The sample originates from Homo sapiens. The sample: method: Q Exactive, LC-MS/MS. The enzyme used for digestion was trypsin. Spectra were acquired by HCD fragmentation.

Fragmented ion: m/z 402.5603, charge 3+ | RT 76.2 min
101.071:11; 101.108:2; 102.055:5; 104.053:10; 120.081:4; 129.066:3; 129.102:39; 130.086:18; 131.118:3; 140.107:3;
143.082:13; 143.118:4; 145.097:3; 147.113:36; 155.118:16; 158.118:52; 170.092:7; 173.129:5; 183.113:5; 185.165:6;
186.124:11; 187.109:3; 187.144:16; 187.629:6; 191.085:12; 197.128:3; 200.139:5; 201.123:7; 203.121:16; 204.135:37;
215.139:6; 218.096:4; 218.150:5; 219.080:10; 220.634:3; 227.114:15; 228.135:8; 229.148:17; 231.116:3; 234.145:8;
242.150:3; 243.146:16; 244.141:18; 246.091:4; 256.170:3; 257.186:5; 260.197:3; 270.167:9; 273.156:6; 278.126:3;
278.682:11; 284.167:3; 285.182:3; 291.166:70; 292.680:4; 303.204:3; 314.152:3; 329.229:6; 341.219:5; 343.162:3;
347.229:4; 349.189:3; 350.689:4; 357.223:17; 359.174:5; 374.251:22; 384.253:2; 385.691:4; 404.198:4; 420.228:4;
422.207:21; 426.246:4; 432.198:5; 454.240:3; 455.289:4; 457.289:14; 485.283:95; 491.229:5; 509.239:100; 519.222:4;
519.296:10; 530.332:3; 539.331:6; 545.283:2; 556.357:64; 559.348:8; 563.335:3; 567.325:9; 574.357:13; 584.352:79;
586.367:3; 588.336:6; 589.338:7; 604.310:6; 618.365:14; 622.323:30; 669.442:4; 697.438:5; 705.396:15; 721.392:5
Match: SRIQVLSMSGK [high]
Mods: none; Molecular formula: C50H92N16O16S; Calculated mass: 1204.6598 Da; Bond coverage: 9 of 10; Source protein: Mitochondrial ornithine transporter 1 (SLC25A15, Q9Y619); Taxon: Homo sapiens; Observed mass: 1204.659 Da
Peak annotations: y1 = 147.113, y2 = 204.135, y3 = 291.166, y4 = 422.207, y5 = 509.239, y6 = 622.323, y7 = 721.392, b2 = 244.141, b3 = 357.223, b4 = 485.283, b4++ = 243.146, b5 = 584.352, b5++ = 292.680, b6 = 697.438, y1-H2O = 129.102, y1-NH3 = 130.086, y2-H2O = 186.124, y2-NH3 = 187.109, y3-H2O = 273.156, y4-H2O = 404.198, y5-H2O = 491.229, y6-H2O = 604.310, b2-NH3 = 227.114, b5-NH3 = 567.325, b5-NH3++ = 284.167, a3 = 329.229, a4 = 457.289, a5 = 556.357, a6 = 669.442, int LS-CO = 173.129, int LS-H2O = 183.113, int SM-CO = 191.085, int QV-CO = 200.139, int LS = 201.123, int SM = 219.080, int QV = 228.135, int IQ = 242.150, int IQV = 341.219, imm Q = 101.071, imm K = 101.108, imm M = 104.053